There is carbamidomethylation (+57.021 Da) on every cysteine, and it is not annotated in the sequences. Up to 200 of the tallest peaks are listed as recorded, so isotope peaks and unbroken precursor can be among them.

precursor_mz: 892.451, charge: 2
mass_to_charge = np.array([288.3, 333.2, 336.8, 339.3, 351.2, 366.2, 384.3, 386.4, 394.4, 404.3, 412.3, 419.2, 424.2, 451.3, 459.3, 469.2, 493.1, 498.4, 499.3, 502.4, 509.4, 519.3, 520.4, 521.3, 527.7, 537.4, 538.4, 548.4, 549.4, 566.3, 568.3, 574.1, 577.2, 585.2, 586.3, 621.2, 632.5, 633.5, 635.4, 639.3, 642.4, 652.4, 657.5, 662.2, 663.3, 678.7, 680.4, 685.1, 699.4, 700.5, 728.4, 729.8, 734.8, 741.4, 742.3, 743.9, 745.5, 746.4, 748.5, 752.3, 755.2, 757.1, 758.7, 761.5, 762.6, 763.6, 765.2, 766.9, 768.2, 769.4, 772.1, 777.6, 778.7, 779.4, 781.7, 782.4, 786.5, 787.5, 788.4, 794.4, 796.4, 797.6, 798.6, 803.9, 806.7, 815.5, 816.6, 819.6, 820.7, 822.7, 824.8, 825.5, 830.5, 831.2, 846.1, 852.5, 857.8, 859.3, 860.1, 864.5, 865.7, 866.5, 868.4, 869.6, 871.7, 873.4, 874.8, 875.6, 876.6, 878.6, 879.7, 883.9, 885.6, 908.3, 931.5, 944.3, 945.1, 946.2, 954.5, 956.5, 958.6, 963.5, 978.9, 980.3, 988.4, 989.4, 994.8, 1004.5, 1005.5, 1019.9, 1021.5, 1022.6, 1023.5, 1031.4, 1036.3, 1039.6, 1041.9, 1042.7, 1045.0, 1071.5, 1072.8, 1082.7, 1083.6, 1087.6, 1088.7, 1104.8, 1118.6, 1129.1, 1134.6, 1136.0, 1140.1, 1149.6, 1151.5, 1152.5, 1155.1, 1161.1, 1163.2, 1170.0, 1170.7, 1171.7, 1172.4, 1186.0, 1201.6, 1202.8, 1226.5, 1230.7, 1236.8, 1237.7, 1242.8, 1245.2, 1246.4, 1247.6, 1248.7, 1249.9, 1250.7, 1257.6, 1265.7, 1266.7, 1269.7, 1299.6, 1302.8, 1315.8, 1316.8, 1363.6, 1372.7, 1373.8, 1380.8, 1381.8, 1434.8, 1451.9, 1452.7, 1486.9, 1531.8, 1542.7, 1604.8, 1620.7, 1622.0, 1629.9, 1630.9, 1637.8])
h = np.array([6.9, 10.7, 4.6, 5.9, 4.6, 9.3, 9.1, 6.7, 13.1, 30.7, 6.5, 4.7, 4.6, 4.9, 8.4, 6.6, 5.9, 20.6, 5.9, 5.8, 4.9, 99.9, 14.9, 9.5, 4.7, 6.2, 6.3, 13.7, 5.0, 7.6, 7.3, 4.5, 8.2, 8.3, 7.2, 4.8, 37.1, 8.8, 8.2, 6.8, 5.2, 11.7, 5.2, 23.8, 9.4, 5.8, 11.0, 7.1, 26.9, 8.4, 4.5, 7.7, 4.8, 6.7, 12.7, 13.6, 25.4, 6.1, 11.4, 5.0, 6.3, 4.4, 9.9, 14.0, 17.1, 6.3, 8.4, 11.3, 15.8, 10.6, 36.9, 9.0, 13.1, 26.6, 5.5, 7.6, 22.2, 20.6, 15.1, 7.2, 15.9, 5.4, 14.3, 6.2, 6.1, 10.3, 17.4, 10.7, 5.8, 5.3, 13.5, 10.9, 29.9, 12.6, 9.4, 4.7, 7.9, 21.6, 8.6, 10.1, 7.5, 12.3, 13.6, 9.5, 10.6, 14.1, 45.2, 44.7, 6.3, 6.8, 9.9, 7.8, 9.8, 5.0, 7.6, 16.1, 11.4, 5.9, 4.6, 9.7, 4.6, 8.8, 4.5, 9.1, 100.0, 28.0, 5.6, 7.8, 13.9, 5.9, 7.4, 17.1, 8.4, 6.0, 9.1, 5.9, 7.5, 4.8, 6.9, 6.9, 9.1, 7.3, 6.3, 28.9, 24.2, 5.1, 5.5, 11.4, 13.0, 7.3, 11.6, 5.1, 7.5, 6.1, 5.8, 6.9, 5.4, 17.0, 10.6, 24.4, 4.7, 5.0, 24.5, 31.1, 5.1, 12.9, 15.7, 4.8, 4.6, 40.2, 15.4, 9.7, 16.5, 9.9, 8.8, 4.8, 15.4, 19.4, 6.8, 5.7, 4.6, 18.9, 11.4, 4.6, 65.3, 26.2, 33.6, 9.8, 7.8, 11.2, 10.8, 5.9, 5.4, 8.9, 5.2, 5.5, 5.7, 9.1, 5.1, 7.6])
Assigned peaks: 333.2 (y2 +WK), 404.3 (y3 +A), 519.3 (y4 +D), 632.5 (y5 +I), 745.5 (y6 +L), 874.8 (y7 +E), 988.4 (y8 +N), 1087.6 (y9 +V), 1201.6 (y10 +N), 1315.8 (y11 +N), 1372.7 (y12 +G), 1542.7 (y14 +GL), 772.1 (y14 2+), 1629.9 (y15 +S), 815.5 (y15 2+), 412.3 (b5), 469.2 (b6 +G), 796.4 (b9 +NNV), 1039.6 (b11 +NE), 1265.7 (b13 +LI), 1380.8 (b14 +D), 1451.9 (b15 +A), 1637.8 (b16 +W), 386.4 (y3-H2O), 502.4 (y4-NH3), 728.4 (y6-NH3), 394.4 (b5-H2O), 451.3 (b6-H2O), 566.3 (b7-NH3), 680.4 (b8-NH3), 779.4 (b9-NH3), 1021.5 (b11-H2O), 1022.6 (b11-NH3), 1134.6 (b12-H2O), 1247.6 (b13-H2O), 1248.7 (b13-NH3), 1363.6 (b14-NH3), 1434.8 (b15-NH3), 384.3 (a5), 520.4 (y4 13C), 633.5 (y5 13C), 746.4 (y6 13C), 797.6 (b9 13C), 989.4 (y8 13C), 1023.5 (b11-NH3 13C), 1088.7 (y9 13C), 1249.9 (b13-NH3 13C), 1316.8 (y11 13C), 1373.8 (y12 13C), 1381.8 (b14 13C), 1452.7 (b15 13C), 1630.9 (y15 13C)
Likeliest peptide: GPSGLGNNVNELIDAWK
Probability correct: 0.99
Mods: none
Share of listed intensity explained: 41%
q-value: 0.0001
From protein: Uncharacterized protein (Tb11.01.1930, Q383R2)
Position in protein: 183-199
Observed mass: 1782.887 Da
Stretches of unproven order: G1-P2, G4-L5

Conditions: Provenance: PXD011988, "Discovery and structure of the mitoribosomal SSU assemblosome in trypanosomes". Taxon: Trypanosoma brucei brucei TREU927. Sample conditions: strain: TREU927; material: affinity-purified mitoribosomal small subunit assembly intermediate. Peptides were generated by digestion with trypsin. Which instrument? LTQ Orbitrap Elite. Fragments were measured at unit resolution, so match them within 0.5 m/z.